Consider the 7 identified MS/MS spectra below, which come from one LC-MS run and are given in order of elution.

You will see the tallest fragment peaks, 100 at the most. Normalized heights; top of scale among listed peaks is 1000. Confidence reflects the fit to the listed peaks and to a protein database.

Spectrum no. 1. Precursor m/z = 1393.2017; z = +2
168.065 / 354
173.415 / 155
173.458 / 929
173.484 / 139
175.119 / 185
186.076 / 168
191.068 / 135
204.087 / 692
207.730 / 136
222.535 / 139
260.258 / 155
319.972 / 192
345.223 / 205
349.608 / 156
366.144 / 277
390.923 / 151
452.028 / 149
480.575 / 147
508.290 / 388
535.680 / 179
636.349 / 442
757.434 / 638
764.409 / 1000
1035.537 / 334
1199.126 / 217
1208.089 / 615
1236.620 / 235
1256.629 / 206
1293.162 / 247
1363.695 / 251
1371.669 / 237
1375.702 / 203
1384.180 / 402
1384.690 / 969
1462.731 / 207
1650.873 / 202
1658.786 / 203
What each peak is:
175.119: y1
345.223: y3
757.434: y7
1035.537: y9
1363.695: y12
1462.731: y13
1650.873: y15
1208.089: y21^2+
1293.162: y23^2+
508.290: b5
636.349: b6
764.409: b7
1236.620: b11
1384.180: precursor-H2O^2+
1384.690: precursor-NH3^2+
Best match: VTGLHQQPLC[+58.0055]TSVNTIYDNAVQGLR (fairly confident)

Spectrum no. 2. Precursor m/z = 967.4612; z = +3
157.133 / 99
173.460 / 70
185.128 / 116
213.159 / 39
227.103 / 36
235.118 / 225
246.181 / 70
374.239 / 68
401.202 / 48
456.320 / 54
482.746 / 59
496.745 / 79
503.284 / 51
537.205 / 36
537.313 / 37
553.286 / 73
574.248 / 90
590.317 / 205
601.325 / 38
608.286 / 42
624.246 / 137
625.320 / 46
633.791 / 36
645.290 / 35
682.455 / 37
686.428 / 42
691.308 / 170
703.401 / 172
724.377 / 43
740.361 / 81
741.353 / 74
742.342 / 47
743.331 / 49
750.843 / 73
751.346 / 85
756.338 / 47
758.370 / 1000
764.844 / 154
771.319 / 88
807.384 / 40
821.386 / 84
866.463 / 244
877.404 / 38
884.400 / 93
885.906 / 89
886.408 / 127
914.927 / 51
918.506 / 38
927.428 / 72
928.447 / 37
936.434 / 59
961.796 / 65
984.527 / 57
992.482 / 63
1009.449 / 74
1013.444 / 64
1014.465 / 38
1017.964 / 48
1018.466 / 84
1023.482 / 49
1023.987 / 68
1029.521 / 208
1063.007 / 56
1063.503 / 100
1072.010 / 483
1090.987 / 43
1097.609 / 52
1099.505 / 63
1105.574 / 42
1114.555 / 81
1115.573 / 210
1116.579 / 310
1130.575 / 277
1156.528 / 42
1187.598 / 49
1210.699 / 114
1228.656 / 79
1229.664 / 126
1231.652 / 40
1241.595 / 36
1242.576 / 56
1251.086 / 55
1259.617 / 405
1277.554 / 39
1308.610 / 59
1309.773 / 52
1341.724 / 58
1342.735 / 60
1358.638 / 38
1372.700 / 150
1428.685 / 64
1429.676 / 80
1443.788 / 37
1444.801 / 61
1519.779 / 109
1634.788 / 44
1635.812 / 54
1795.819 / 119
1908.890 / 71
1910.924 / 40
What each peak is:
246.181: y2
374.239: y3
503.284: y4
590.317: y5
703.401: y6
866.463: y7
1029.521: y8
1130.575: y9
1259.617: y10
1372.700: y11
1519.779: y12
1634.788: y13
1795.819: y14
1908.890: y15
1023.482: y16^2+
1072.010: y17^2+
1358.638: y22^2+
185.128: b2
401.202: b4
758.370: b7
992.482: b9
496.745: b9^2+
1105.574: b10
553.286: b10^2+
633.791: b11^2+
691.308: b12^2+
764.844: b13^2+
821.386: b14^2+
885.906: b15^2+
936.434: b16^2+
1017.964: b17^2+
1099.505: b18^2+
1241.595: y10-H2O
1014.465: y16-H2O^2+
1063.007: y17-H2O^2+
1063.503: y17-NH3^2+
740.361: b7-H2O
741.353: b7-NH3
756.338: b13-NH3^2+
877.404: b15-NH3^2+
927.428: b16-H2O^2+
1009.449: b17-NH3^2+
1090.987: b18-NH3^2+
157.133: a2
961.796: precursor-NH3^3+
235.118: internal PH
537.205: internal LC[+58.0055]DF
624.246: internal PHLC[+58.0055]D
771.319: internal PHLC[+58.0055]DF
886.408: b15^2+ iso1
1018.466: b17^2+ iso1
1023.987: y16^2+ iso1
1635.812: y13 iso1
Best match: LATDKNDPHLC[+58.0055]DFIETYYLSEQVK (fairly confident)

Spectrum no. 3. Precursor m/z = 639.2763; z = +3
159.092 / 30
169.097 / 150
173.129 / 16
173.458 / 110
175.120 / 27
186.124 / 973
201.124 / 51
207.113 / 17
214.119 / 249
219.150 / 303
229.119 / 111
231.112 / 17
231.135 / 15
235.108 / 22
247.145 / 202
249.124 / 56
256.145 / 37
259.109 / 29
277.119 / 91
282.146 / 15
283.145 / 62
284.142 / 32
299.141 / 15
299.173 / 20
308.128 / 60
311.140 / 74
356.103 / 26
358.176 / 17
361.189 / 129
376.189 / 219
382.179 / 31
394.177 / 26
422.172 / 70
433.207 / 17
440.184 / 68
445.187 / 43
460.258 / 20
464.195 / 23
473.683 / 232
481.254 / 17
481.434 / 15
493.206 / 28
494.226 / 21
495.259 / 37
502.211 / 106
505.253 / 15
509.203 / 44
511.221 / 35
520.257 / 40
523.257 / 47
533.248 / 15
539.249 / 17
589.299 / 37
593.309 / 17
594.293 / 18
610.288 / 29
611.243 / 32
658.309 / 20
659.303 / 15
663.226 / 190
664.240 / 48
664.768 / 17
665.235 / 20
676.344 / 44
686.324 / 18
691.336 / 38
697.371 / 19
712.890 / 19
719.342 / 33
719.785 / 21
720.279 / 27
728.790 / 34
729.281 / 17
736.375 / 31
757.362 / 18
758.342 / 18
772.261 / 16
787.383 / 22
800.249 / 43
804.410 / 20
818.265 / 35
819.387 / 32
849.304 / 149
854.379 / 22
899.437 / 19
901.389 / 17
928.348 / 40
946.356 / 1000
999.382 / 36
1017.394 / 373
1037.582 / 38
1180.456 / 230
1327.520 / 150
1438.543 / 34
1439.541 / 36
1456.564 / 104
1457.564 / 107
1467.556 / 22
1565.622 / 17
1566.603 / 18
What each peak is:
308.128: y2
445.187: y3
502.211: y4
663.226: y5
849.304: y6
946.356: y7
473.683: y7^2+
1017.394: y8
509.203: y8^2+
1180.456: y9
1327.520: y10
1456.564: y11
728.790: y11^2+
901.389: y14^2+
214.119: b2
361.189: b3
460.258: b4
589.299: b5
736.375: b6
899.437: b7
1438.543: y11-H2O
1439.541: y11-NH3
719.785: y11-H2O^2+
720.279: y11-NH3^2+
719.342: b6-NH3
186.124: a2
169.097: internal AP
201.124: internal VE-CO
207.113: internal YA-CO
219.150: internal VF-CO
229.119: internal VE
235.108: internal YA
247.145: internal VF
249.124: internal EF-CO
256.145: internal PW-CO
259.109: internal EF-H2O
277.119: internal EF
283.145: internal FY-CO
284.142: internal PW
311.140: internal FY
356.103: internal C[+58.0055]GH
358.176: internal FVE-H2O
376.189: internal FVE
382.179: internal FYA
422.172: internal EFY-H2O
440.184: internal EFY
511.221: internal EFYA
523.257: internal FVEF
539.249: internal VEFY
800.249: internal PWC[+58.0055]GHC[+58.0055]
159.092: W immonium
664.240: y5 iso1
665.235: y5 iso2
729.281: y11^2+ iso1
1457.564: y11 iso1
Best match: NVFVEFYAPWC[+58.0055]GHC[+58.0055]K (fairly confident)

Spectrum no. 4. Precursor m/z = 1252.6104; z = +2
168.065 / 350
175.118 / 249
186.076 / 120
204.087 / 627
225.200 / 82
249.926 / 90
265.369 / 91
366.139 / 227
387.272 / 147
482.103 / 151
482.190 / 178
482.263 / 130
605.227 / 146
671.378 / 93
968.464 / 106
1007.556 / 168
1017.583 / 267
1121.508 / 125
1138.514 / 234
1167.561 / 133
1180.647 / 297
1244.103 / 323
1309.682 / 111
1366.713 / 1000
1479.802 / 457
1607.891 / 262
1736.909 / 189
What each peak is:
175.118: y1
387.272: y3
1017.583: y9
1180.647: y10
1309.682: y11
1366.713: y12
1479.802: y13
1607.891: y14
1736.909: y15
605.227: b5
1138.514: b9
1121.508: b9-NH3
1244.103: precursor-NH3^2+
Best match: TNC[+58.0055]DLYEKLGEYGFQNAILVR (fairly confident)

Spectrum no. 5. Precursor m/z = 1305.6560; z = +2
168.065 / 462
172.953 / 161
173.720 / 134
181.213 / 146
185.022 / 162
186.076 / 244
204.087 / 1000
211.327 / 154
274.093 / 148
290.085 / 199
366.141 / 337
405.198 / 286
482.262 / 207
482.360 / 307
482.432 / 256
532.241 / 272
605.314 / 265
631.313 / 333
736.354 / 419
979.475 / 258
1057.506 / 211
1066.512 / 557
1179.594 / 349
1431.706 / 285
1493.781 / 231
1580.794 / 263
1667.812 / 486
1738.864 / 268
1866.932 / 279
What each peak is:
405.198: y3
605.314: y5
736.354: y6
979.475: y9
1066.512: y10
1179.594: y11
1493.781: y14
1580.794: y15
1667.812: y16
1738.864: y17
1866.932: y18
631.313: b6
1431.706: b14
Best match: IVC[+58.0055]SGLLQASSSNLISGSVMSIEEK (fairly confident)

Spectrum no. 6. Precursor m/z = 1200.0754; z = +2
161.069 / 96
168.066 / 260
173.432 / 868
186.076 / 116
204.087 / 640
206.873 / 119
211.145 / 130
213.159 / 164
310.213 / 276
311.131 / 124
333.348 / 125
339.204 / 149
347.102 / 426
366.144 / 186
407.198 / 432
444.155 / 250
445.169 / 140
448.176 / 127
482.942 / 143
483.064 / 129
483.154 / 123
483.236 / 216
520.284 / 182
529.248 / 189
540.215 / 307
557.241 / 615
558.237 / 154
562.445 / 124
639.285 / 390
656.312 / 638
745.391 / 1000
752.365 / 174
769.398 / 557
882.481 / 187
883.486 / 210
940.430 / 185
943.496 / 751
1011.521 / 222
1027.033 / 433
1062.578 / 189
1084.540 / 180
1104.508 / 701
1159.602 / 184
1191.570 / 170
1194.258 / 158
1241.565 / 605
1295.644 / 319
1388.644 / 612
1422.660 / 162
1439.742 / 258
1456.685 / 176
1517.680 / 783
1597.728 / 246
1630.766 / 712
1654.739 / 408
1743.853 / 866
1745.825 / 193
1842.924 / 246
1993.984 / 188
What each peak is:
407.198: y3
520.284: y4
745.391: y6
943.496: y8
1104.508: y9
1241.565: y10
1388.644: y11
1517.680: y12
1630.766: y13
1743.853: y14
1842.924: y15
1027.033: y17^2+
347.102: b3
444.155: b4
557.241: b5
656.312: b6
769.398: b7
882.481: b8
1011.521: b9
1295.644: b11
1456.685: b12
940.430: b16^2+
540.215: b5-NH3
639.285: b6-NH3
752.365: b7-NH3
529.248: a5
1191.570: precursor-NH3^2+
211.145: internal PL
213.159: internal LV
310.213: internal PLV
339.204: internal PQI
558.237: b5 iso1
883.486: b8 iso1
Best match: C[+58.0055]ANPLVLLEFHC[+58.0055]PTPQIC[+58.0055]VK (fairly confident)

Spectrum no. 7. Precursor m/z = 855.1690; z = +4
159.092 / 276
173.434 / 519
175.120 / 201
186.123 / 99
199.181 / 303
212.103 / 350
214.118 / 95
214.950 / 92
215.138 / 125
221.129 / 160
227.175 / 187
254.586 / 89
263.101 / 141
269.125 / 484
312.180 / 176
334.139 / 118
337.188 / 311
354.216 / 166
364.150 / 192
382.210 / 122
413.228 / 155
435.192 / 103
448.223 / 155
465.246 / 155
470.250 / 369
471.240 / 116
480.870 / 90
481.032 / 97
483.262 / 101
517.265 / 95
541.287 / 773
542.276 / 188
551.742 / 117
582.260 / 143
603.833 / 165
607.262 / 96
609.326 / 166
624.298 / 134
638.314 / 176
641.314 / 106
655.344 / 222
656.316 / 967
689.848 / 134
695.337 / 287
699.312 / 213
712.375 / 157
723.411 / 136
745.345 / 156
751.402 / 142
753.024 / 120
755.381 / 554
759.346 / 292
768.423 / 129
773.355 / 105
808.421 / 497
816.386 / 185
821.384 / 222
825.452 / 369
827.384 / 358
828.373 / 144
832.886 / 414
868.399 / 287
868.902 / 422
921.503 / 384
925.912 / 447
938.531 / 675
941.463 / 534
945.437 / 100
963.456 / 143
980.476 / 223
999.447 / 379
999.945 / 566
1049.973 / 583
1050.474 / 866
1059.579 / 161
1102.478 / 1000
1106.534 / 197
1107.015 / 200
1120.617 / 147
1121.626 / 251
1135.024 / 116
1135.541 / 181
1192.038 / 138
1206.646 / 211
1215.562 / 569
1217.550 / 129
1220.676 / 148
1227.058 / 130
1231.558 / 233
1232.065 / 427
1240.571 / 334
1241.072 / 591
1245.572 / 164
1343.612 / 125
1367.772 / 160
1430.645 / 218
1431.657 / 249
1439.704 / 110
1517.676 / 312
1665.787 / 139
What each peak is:
175.120: y1
312.180: y2
413.228: y3
470.250: y4
656.316: y6
755.381: y7
941.463: y8
471.240: y8^2+
1102.478: y9
551.742: y9^2+
1215.562: y10
1343.612: y11
1430.645: y12
1517.676: y13
759.346: y13^2+
832.886: y14^2+
868.399: y15^2+
925.912: y16^2+
999.447: y17^2+
1049.973: y18^2+
1135.024: y20^2+
1192.038: y21^2+
1240.571: y22^2+
827.384: y22^3+
227.175: b2
655.344: b6
768.423: b7
825.452: b8
938.531: b9
1206.646: b12
1231.558: y22-H2O^2+
1232.065: y22-NH3^2+
638.314: b6-NH3
751.402: b7-NH3
808.421: b8-NH3
921.503: b9-NH3
199.181: a2
212.103: internal PN
215.138: internal LT
263.101: internal FD
269.125: internal PNG
334.139: internal FDA
364.150: internal TFD
382.210: internal GLPN
435.192: internal TFDA
483.262: internal PNGLT
159.092: W immonium
868.902: y15^2+ iso1
999.945: y17^2+ iso1
1050.474: y18^2+ iso1
1135.541: y20^2+ iso1
1241.072: y22^2+ iso1
1431.657: y12 iso1
Best match: ILAQDNLGLPNGLTFDAFSSQLC[+58.0055]WVDAGTHR (fairly confident)

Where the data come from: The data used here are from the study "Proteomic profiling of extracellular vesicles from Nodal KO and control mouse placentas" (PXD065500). The sample is from Mus musculus. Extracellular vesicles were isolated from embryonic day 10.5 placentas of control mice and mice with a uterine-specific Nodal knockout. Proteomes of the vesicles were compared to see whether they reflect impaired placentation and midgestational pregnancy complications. Conditions of this sample: material: placental extracellular vesicles; time: embryonic day 10.5; extract: size exclusion chromatography EVs, gel band. The digesting enzyme was trypsin. Measurements were performed with Orbitrap Fusion as the instrument.